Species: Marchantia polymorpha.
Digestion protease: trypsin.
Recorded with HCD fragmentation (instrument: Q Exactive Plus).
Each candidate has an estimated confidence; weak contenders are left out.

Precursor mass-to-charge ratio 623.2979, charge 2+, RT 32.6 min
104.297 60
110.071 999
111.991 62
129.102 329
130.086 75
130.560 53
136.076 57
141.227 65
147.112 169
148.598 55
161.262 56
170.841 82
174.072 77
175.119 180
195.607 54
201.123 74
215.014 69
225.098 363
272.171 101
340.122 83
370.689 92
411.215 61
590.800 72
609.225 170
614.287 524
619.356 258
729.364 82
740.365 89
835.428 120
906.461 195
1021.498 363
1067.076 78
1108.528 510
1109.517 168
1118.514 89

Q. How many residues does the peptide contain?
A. Residue count: 11.

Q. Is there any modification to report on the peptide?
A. No, none to report.

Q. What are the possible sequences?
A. HSDASEPVTFR, probability 0.99

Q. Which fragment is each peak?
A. 110.071 = imm. H, 175.119 = y1, 201.123 = internal VT, 225.098 = b2, 340.122 = b3, 609.225 = b6-H2O, 614.287 = prec-H2O²⁺, 619.356 = y5, 835.428 = y7, 906.461 = y8, 1021.498 = y9, 1108.528 = y10